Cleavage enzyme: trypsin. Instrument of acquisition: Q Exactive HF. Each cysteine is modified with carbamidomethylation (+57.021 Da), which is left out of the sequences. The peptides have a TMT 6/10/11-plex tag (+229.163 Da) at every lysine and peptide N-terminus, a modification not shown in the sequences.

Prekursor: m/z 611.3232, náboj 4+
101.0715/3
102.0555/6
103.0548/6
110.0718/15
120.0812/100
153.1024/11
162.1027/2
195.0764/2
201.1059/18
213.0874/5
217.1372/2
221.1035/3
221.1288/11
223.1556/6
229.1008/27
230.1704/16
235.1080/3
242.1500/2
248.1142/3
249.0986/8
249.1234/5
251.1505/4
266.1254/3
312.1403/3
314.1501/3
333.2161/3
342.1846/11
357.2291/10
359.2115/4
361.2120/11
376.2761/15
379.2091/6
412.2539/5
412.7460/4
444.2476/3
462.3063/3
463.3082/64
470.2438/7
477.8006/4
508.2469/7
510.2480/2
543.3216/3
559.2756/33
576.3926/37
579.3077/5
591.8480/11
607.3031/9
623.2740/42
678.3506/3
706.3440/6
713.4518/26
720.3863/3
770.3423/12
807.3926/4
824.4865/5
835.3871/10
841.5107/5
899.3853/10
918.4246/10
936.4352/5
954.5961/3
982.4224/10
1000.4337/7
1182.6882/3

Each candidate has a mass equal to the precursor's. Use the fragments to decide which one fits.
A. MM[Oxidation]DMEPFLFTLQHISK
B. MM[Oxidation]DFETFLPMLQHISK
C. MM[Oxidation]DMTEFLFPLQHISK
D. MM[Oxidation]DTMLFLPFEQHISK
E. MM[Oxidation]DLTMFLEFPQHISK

The peptide is MM[Oxidation]DFETFLPMLQHISK (B). The b and y ions that match come to 11 for A, 17 for B, 11 for C, 9 for D and 10 for E.

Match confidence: fairly confident, 95%
Not ruled out: M[Oxidation]MDFETFLPMLQHISK - doubtful, 5%
Labelled peaks (first sequence):
101.0715 → Imm-Q
102.0555 → Imm-E
110.0718 → Imm-H
120.0812 → Imm-F
201.1059 → internal PM-CO
221.1288 → internal TF-CO
223.1556 → y2-H2O^2+
229.1008 → internal PM
230.1704 → intact tag
242.1500 → internal LQ
249.1234 → internal TF
251.1505 → internal HI
266.1254 → internal QH
333.2161 → a1
342.1846 → internal LPM
357.2291 → y4^2+
361.2120 → b1
376.2761 → y1
379.2091 → internal LQH
412.2539 → y5-H2O^2+
412.7460 → y5-NH3^2+
444.2476 → b2-CH4SO
463.3082 → y2
470.2438 → internal PMLQ
477.8006 → y6^2+
508.2469 → b2
510.2480 → internal MLQH
543.3216 → y7^2+
559.2756 → b3-CH4SO
576.3926 → y3
591.8480 → y8^2+
607.3031 → internal PMLQH
623.2740 → b3
706.3440 → b4-CH4SO
713.4518 → y4
720.3863 → internal PMLQHI
770.3423 → b4
824.4865 → y5-NH3
835.3871 → b5-CH4SO
841.5107 → y5
899.3853 → b5
936.4352 → b6-CH4SO
954.5961 → y6
982.4224 → b6-H2O
1000.4337 → b6
1182.6882 → y8